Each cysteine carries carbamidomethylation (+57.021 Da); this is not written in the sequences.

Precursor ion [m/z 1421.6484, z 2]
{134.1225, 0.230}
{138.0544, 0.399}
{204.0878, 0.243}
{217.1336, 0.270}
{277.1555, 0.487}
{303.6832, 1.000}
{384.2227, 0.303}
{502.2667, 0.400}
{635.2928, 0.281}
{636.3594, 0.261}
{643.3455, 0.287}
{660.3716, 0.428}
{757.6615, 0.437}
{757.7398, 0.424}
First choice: LYVGNIPFGITEESMM(ox)DFFNAQM(ox)R - 0.30; alternatively LYVGNIPFGITEESM(ox)MDFFNAQM(ox)R - 0.25
The doubt is over which residue is modified.
Neutral mass: 2841.282 Da
Assigned peaks (first sequence):
m/z 635.2928: y5
m/z 277.1555: b2
m/z 660.3716: b6
m/z 643.3455: b6-NH3
m/z 384.2227: int. VGNI

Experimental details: The sample: material: SDS-PAGE gel band of immunoprecipitate; treatment: immunoprecipitation with monoclonal antibody; extract: antibody pull-down, in-gel digest. Digest: trypsin. Fragmentation by HCD.